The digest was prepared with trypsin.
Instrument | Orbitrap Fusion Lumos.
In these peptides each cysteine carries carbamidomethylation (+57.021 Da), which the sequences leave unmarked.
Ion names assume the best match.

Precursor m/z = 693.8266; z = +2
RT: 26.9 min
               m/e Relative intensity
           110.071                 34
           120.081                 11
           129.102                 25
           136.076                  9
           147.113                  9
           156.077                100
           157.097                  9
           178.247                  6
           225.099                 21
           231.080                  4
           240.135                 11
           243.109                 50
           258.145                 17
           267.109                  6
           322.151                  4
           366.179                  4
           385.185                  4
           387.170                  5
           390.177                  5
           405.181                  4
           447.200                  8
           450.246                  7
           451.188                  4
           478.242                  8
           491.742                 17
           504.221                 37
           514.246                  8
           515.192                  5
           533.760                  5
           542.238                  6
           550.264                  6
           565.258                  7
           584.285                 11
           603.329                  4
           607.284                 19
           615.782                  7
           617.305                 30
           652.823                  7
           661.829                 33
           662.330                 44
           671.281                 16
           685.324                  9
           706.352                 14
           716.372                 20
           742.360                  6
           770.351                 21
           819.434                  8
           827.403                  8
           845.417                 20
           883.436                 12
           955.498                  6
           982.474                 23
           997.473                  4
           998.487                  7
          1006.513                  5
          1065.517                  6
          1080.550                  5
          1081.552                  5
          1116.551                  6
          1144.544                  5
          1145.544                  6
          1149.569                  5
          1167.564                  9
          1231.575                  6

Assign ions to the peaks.
y_1 +H = 156.08, y_2 +S = 243.11, y_3 +F = 390.18, y_4 +G = 447.20, y_5 +G = 504.22, y_6 +I = 617.31, y_7 +V = 716.37, y_8 +E = 845.42, y_9 +H = 982.47, y_9^2 = 491.74, y_10^2 +M(+15.99) = 565.26, y_11^2 +T = 615.78, b_2 +GV = 157.10, b_3 +T = 258.15, b_4 +M(+15.99) = 405.18, b_5 +H = 542.24, b_6 +E = 671.28, b_7 +V = 770.35, b_8 +I = 883.44, b_10 +GG = 997.47, b_11 +F = 1144.54, b_12 +S = 1231.58, y_2-H2O = 225.10, y_8-H2O = 827.40, y_10-CH4SO = 1065.52, b_3-H2O = 240.14, b_4-H2O = 387.17, b_5-CH4SO = 478.24, b_7-CH4SO = 706.35, b_8-CH4SO = 819.43, b_11-CH4SO = 1080.55, b_12-H2O^2 = 607.28, a_2 = 129.10, a_5 = 514.25, a_7 = 742.36, a_11 = 1116.55, precursor-CH4SO^2 = 661.83, internal HE = 267.11, internal HEV = 366.18, internal TM(+15.99)HE = 515.19, immonium H = 110.07, immonium F = 120.08, precursor-CH4SO^2 isotope = 662.33, b_11-CH4SO isotope = 1081.55, b_11 isotope = 1145.54

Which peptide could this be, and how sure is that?
1. GVTM(+15.99)HEVIGGFSH 99%

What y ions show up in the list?
y1, y2, y3, y4, y5, y6, y7, y8, y9, y10 and y11.

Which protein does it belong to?
Uncharacterized protein (CLI71_03150, A0A2A6EGR0), residues 259 to 271 (other genes whose proteins hold it: 9).